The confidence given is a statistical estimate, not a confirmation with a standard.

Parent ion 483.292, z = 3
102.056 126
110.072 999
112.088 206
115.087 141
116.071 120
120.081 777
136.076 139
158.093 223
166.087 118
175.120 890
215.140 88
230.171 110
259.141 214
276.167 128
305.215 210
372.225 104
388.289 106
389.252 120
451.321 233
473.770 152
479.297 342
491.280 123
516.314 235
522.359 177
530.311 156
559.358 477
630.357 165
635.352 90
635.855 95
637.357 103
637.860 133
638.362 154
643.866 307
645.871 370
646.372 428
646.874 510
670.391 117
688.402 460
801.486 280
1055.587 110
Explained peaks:
ion	m/z
y(1)	175.120
y(2)	276.167
y(3)	389.252
y(5)	559.358
y(6)	688.402
y(7)	801.486
y(8)²⁺	479.297
b(2)	491.280
b(6)²⁺	473.770
b(7)²⁺	530.311
y(1)-NH3	158.093
y(2)-NH3	259.141
y(3)-NH3	372.225
y(6)-H2O	670.391
y(9)-NH3	1055.587
b(3)-NH3	630.357
int LT	215.140
Imm-E	102.056
Imm-R-NH3	112.088
intact tag	305.215
Assignment: (tmtpro)-ADRIEGILTR (high, 99%)
Theoretical neutral mass: 1446.8479 Da
Matched intensity: 47%
Cleavages seen: 8 of 9
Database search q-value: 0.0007

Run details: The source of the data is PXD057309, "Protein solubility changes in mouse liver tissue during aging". Sample: Mus musculus. Conditions of this sample: run type: fraction series; material: liver; fraction: 40. Digest: trypsin. Fragmentation: HCD; instrument: Orbitrap Exploris 480.